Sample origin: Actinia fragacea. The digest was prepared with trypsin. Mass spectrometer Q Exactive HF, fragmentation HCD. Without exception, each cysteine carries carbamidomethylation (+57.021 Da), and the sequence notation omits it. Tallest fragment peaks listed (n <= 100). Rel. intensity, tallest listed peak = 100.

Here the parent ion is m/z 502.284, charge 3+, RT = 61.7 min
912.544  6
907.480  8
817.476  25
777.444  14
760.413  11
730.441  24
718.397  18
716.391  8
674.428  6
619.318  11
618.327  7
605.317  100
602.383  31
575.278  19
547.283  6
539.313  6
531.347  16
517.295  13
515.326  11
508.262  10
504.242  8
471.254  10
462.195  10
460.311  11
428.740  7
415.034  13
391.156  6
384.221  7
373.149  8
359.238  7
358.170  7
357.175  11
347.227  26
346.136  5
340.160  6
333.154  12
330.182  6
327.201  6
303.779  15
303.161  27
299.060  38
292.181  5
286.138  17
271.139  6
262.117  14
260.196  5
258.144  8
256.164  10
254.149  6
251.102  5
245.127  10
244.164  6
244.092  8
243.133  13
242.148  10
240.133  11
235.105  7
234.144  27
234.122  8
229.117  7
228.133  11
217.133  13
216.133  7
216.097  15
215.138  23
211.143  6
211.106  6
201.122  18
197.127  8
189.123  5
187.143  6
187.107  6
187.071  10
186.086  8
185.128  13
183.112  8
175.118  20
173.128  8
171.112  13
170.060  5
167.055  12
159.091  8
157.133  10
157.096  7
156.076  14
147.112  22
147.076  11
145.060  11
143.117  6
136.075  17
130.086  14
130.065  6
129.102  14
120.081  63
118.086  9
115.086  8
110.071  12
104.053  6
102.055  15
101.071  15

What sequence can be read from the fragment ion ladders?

The precursor at m/z 502.284, charge 3+, has a neutral mass of 1503.830 Da.

y series, C-terminal end first, starting from the mass of water plus a proton (19.018):
y1 147.112: +128.094 = K
y2 234.144: +87.032 = S
y3 347.227: +113.083 = L/I
y4 460.311: +113.084 = L/I
y5 531.347: +71.036 = A
y6 602.383: +71.036 = A
y(n) 730.441: +128.058 = a mass that would fit Q, or A + G
y(n) 817.476: +87.035 = S
Interval from the last y ion to the full peptide (MH+): 687.36 = unidentified residues

Reading the b ions from the N-terminus, with a proton (1.007) as the start:
b2 243.133: +242.126 = a mass that would fit E + L/I, or K + N
b3 357.175: +114.042 = N
b4 504.242: +147.067 = F
b5 575.278: +71.036 = A

b 575.278 plus y 817.476 differs from the neutral mass plus two protons by 113.09 = L/I

Reading, N- to C-terminus: <242.126>NFALS<128.058>AALLSK (unresolved stretches are given as masses). Read L as L or I.

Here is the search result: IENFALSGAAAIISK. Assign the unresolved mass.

- IE: calculated 242.127, observed 242.126
- GA: calculated 128.059, observed 128.058
The whole peptide comes to 1503.830 Da, against 1503.830 measured.

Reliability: 0.99
Fragment assignments: 102.055 (imm(E)); 120.081 (imm(F)); 129.102 (y1-H2O); 130.086 (y1-NH3); 147.112 (y1); 215.138 (a2); 216.097 (int SGA); 216.133 (y2-H2O); 234.144 (y2); 240.133 (int LSG-H2O); 243.133 (b2); 256.164 (int AAI); 258.144 (int LSG); 271.139 (int GAAA); 327.201 (int AAAI); 333.154 (int NFA); 347.227 (y3); 357.175 (b3); 373.149 (int ENF-H2O); 391.156 (int ENF); 460.311 (y4); 462.195 (int ENFA); 504.242 (b4); 531.347 (y5); 547.283 (a5); 575.278 (b5); 602.383 (y6); 730.441 (y8); 817.476 (y9); 912.544 (y10-H2O)